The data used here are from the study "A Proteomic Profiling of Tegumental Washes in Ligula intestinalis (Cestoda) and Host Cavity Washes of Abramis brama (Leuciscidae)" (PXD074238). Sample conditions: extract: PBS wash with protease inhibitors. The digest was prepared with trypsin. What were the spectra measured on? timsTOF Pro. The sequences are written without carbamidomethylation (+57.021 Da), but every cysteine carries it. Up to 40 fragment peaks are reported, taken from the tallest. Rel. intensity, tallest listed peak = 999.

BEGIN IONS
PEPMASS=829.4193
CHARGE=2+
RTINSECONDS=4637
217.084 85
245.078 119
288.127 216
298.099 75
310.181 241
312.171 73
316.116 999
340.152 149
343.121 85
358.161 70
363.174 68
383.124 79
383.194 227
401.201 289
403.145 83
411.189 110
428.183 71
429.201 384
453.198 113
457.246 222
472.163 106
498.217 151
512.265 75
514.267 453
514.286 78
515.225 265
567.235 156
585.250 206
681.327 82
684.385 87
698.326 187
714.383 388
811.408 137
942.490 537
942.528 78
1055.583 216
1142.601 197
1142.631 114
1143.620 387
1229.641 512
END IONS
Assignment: ADEISSLLDSLGFYK (0.99)
Theoretical neutral mass: 1656.8247 Da | Precursor mass error: -0.4 ppm | Share of listed intensity explained: 70% | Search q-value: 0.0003 | Stretches of unproven order: A1-E3, L8-D9, S10-L11, Y14-K15
Interpreted peaks: 316.12: b3, 942.49: y8, 1229.64: y11, 514.27: y4, 714.38: y6, 429.20: b4, 401.20: a4, 310.18: y2, 457.25: y3, 1055.58: y9, 585.25: b6-H2O, 1142.60: y10, 698.33: b7-H2O, 498.22: b5-H2O, 340.15: int. DEI-H2O, 811.41: b8-H2O, 245.08: int. DE, 411.19: b4-H2O, 217.08: int. DE-CO, 298.10: b3-H2O, 358.16: int. DEI